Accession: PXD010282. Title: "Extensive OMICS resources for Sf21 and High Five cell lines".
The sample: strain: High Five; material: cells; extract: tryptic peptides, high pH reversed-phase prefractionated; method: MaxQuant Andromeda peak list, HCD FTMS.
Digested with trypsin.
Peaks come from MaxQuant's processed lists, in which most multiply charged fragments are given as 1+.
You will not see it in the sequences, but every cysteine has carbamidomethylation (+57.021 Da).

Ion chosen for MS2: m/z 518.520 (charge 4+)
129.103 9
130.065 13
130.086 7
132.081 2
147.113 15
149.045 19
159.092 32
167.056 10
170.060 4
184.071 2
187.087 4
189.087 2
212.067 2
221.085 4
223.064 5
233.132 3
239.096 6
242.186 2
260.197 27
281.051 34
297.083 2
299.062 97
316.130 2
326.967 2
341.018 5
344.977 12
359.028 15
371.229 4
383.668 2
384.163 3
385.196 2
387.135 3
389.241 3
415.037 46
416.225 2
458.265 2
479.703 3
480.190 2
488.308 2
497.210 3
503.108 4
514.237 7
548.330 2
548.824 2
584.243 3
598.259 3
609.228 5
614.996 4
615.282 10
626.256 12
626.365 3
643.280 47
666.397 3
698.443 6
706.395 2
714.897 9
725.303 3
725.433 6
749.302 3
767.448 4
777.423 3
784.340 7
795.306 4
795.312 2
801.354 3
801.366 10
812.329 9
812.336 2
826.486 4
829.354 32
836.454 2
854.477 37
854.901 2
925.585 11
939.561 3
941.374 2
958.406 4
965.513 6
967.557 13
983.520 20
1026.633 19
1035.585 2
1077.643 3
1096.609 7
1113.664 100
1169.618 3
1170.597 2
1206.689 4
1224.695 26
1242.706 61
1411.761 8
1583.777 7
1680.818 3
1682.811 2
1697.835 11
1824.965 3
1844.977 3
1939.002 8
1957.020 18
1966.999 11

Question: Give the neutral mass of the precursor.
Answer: 2070.051 Da, which is the difference m/z − 1.00728 multiplied by 4.

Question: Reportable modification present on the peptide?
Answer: No, nothing to report.

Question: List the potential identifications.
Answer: NNREEWESTARPIVELK
P(correct): 99%

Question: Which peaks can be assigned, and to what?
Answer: 1113.664 -> y10, 1242.706 -> y11, 643.280 -> b5, 159.092 -> immonium W, 829.354 -> b6, 260.197 -> y2, 1224.695 -> y11-18, 1026.633 -> y9, 1957.020 -> y16, 147.113 -> y1, 626.256 -> b5-17, 925.585 -> y8, 801.366 -> a6, 615.282 -> a5, 714.897 -> y12^2, 812.329 -> b6-17, 129.103 -> y1-18, 1939.002 -> y16-18, 1411.761 -> y12-17, 514.237 -> b4, 130.086 -> y1-17, 698.443 -> y6, 958.406 -> b7, 371.229 -> y3-18, 614.996 -> y15^3, 1824.965 -> y15-18, 479.703 -> b7^2, 497.210 -> b4-17, 389.241 -> y3, 242.186 -> y2-18, 488.308 -> y4, 548.330 -> y10-18^2, 416.225 -> int STAR, 316.130 -> int EW, 212.067 -> b2-17, 548.824 -> y10-17^2, 941.374 -> b7-17, 385.196 -> b3, 189.087 -> int ST